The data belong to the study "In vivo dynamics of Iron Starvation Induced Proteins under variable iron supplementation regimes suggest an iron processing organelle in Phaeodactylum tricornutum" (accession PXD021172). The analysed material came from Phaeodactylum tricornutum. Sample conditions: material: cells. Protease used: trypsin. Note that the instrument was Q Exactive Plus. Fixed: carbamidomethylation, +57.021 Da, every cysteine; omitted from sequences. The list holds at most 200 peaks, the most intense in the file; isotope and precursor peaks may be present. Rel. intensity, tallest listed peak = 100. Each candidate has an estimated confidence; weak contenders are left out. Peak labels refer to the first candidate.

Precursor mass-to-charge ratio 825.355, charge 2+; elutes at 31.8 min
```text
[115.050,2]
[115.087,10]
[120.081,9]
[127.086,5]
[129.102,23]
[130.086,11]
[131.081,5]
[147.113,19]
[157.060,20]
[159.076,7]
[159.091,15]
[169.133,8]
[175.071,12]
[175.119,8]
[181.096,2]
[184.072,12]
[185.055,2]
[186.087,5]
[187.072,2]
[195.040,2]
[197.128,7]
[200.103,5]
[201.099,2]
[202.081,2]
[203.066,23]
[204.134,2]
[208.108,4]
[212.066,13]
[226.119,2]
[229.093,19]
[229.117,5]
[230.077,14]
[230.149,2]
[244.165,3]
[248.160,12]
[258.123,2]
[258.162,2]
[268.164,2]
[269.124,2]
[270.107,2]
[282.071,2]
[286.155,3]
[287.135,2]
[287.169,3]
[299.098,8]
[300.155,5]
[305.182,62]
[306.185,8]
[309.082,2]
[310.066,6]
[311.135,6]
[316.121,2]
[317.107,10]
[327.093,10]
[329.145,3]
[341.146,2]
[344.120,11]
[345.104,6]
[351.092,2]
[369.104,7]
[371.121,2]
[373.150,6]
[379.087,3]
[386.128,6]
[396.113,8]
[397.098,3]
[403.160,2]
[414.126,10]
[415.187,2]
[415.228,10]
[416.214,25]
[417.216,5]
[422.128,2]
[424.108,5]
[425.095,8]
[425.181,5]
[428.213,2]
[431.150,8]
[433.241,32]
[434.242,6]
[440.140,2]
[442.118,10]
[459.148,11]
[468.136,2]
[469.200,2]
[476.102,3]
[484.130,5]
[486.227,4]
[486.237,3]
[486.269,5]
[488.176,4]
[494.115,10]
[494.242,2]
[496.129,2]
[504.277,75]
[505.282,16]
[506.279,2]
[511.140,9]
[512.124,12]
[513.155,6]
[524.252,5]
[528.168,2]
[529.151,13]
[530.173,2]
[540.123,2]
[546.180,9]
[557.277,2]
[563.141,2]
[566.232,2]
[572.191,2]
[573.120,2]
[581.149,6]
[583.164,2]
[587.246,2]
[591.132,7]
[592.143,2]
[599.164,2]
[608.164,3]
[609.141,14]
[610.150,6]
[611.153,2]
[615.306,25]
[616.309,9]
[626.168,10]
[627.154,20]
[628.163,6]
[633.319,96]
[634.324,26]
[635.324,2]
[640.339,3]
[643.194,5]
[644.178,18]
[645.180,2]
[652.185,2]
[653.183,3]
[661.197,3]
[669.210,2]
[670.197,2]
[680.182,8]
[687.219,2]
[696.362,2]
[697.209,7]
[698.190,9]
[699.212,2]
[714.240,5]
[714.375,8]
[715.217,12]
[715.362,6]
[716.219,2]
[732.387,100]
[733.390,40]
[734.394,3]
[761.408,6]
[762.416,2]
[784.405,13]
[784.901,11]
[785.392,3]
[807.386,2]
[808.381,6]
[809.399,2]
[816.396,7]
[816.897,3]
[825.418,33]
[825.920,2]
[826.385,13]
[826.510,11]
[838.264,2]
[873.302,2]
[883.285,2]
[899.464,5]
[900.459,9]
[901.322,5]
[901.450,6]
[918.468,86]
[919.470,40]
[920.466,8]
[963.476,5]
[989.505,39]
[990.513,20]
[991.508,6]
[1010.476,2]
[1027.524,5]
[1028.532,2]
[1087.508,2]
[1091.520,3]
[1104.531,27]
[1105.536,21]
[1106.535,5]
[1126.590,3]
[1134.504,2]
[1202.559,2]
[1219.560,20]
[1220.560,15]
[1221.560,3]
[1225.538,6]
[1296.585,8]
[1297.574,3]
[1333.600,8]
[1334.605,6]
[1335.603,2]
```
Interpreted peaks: 147.113 is y1 +K, 248.160 is y2 +T, 305.182 is y3 +G, 433.241 is y4 +Q, 504.277 is y5 +A, 633.319 is y6 +E, 732.387 is y7 +V, 918.468 is y8 +W, 989.505 is y9 +A, 1104.531 is y10 +D, 1219.560 is y11 +D, 1333.600 is y12 +N, 203.066 is b2 +SD, 317.107 is b3 +N, 431.150 is b4 +N, 546.180 is b5 +D, 129.102 is y1-18, 130.086 is y1-17, 230.149 is y2-18, 287.169 is y3-18, 415.228 is y4-18, 416.214 is y4-17, 486.269 is y5-18, 615.306 is y6-18, 714.375 is y7-18, 715.362 is y7-17, 900.459 is y8-18, 1087.508 is y10-17, 185.055 is b2-18, 299.098 is b3-18, 414.126 is b4-17, 528.168 is b5-18, 529.151 is b5-17, 643.194 is b6-18, 644.178 is b6-17, 715.217 is b7-17, 175.071 is a2, 403.160 is a4, 131.081 is internal GT-28, 159.076 is internal GT, 186.087 is internal QG, 187.072 is internal DA, 200.103 is internal AQ, 201.099 is internal NN-28, 202.081 is internal DN-28, 229.093 is internal NN, 229.117 is internal VE, 230.077 is internal DN, 258.123 is internal AW, 258.162 is internal WV-28, 269.124 is internal QGT-18, 286.155 is internal WV, 287.135 is internal QGT, 300.155 is internal VEA, 311.135 is internal EAQ-18, 329.145 is internal EAQ, 344.120 is internal DNN, 345.104 is internal NDD, 373.150 is internal DAW, 428.213 is internal VEAQ, 459.148 is internal DNND, 486.237 is internal AWVE, 488.176 is internal DDAW, 159.091 is imm(W), 306.185 is y3 13C, 417.216 is y4-17 13C, 434.242 is y4 13C, 505.282 is y5 13C, 616.309 is y6-18 13C, 634.324 is y6 13C, 635.324 is y6 13C2, 645.180 is b6-17 13C, 716.219 is b7-17 13C, 733.390 is y7 13C, 734.394 is y7 13C2, 919.470 is y8 13C, 920.466 is y8 13C2, 990.513 is y9 13C, 991.508 is y9 13C2, 1105.536 is y10 13C, 1106.535 is y10 13C2, 1220.560 is y11 13C, 1221.560 is y11 13C2, 1334.605 is y12 13C, 1335.603 is y12 13C2
Proposed peptide: SDNNDDAWVEAQGTK
Conf.: 0.99
Modifications: none; Calculated monoisotopic mass: 1648.6965 Da; Share of listed intensity explained: 68%; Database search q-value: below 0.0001; From protein: Heat shock protein 70 (PTTT1_LOCUS3339, A0A8J9X113); Residues: 77-91; Species: Phaeodactylum tricornutum; Neutral mass: 1648.695 Da; Order not shown by the fragments: S1-D2